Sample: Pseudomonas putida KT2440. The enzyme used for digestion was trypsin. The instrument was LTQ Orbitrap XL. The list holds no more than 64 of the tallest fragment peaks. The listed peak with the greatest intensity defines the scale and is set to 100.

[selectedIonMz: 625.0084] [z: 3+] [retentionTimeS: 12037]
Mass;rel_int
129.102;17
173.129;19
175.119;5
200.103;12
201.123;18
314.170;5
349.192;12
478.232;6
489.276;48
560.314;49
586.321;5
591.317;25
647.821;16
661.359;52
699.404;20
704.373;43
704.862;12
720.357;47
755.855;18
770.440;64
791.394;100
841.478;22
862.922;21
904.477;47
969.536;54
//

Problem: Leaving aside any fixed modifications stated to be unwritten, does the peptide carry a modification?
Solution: Negative.

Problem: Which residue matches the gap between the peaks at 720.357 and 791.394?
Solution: That is a gap of 71.037, so it matches alanine (A) (residue mass 71.037).

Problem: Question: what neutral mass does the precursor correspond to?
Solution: Taking the proton mass 1.00728 off the m/z and then multiplying by 3 gives 1872.003 Da.

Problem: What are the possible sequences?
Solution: KLEQSLAAQLAELEAMK
Certainty: firm

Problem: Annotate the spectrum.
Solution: 349.192 y3+ | 478.232 y4+ | 591.317 y5+ | 720.357 y6+ | 791.394 y7+ | 904.477 y8+ | 586.321 b5+ | 699.404 b6+ | 770.440 b7+ | 841.478 b8+ | 969.536 b9+ | 129.102 y1-H2O+ | 173.129 SL-CO internal | 200.103 AQ internal | 201.123 SL internal | 314.170 LAE internal

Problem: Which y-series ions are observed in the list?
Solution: y3, y4, y5, y6, y7 and y8.